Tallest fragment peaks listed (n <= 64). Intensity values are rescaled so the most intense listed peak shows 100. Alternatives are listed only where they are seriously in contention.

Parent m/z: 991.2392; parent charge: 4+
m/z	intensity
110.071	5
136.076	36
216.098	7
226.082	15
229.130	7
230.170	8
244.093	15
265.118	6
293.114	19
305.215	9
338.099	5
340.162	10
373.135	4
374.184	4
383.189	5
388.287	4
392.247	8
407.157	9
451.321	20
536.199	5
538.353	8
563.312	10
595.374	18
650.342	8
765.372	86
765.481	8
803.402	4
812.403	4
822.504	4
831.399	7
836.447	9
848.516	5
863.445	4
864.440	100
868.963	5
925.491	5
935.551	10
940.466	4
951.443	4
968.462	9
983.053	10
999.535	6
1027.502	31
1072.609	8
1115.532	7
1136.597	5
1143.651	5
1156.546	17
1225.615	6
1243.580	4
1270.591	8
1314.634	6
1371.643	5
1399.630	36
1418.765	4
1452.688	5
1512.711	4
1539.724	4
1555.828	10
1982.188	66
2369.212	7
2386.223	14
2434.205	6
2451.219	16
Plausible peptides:
1. [TMTpro]-SGNSDVYENEIPGGQYTNLHFQAHSM[Oxidation]GLGSK[TMTpro] (confident, 99%)
Modified residues: a TMTpro tag on the N-terminus, oxidation on M26 and a TMTpro tag on K31; Theoretical neutral mass: 3960.9198 Da; Mass error: +2.0 ppm; Explained intensity: 73%; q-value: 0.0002
Matched peaks: 864.440 -> b6+ | 765.372 -> b5+ | 136.076 -> imm. Y | 1399.630 -> b10+ | 1027.502 -> b7+ | 451.321 -> y1+ | 293.114 -> internal YE | 595.374 -> y3+ | 1156.546 -> b8+ | 244.093 -> internal EN | 226.082 -> internal EN-H2O | 2386.223 -> y20-CH4SO+ | 935.551 -> y7-CH4SO+ | 563.312 -> b3+ | 1555.828 -> y12-CH4SO+ | 340.162 -> internal PGGQ | 305.215 -> intact tag | 407.157 -> internal YEN | 836.447 -> a6+ | 1270.591 -> b9+ | 650.342 -> b4+ | 392.247 -> b1+ | 538.353 -> y2+ | 1072.609 -> y8-CH4SO+ | 765.481 -> y5+ | 216.098 -> internal TN | 265.118 -> internal YT | 1225.615 -> y20++ | 536.199 -> internal YENE | 848.516 -> y6-CH4SO+ | 110.071 -> imm. H | 1136.597 -> y8+ | 1143.651 -> y9-CH4SO+ | 1371.643 -> a10+ | 1512.711 -> b11+ | 373.135 -> internal ENE | 1418.765 -> y11-CH4SO+

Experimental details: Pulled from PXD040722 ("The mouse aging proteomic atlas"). Sampled organism(s): Mus musculus. The sample: strain: C57BL/6J; genotype: wild type; mixed in run: ages 6, 15, 24 and 30 months. The sample was digested using trypsin. The data come from Orbitrap Fusion Lumos.